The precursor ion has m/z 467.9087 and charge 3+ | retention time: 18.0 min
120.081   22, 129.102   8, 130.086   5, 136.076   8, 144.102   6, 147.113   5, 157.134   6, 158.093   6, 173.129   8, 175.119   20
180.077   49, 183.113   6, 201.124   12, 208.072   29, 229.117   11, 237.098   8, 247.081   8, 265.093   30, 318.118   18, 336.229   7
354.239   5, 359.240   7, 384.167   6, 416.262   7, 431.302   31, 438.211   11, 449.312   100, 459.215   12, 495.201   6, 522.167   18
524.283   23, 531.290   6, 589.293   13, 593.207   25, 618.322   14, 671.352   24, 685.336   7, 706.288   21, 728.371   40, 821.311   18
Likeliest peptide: DLHTAFVSGDIAR, 0.99
Calculated mass: 1400.7048 Da
Error: -0.4 ppm
Bond coverage: 6 of 12
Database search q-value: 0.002
Observed mass: 1400.704 Da
Residues whose order the peaks leave open: D1-L2, H3-F6, G9-D10, I11-A12
Assigned peaks: 120.081 Imm-F, 175.119 y1, 618.322 y6, 201.124 a2, 229.117 b2, 685.336 b6, 359.240 y3, 158.093 y1-NH3, 531.290 y5

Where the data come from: The protein sample was treated with trypsin for digestion. Instrument: Q Exactive HF, HCD.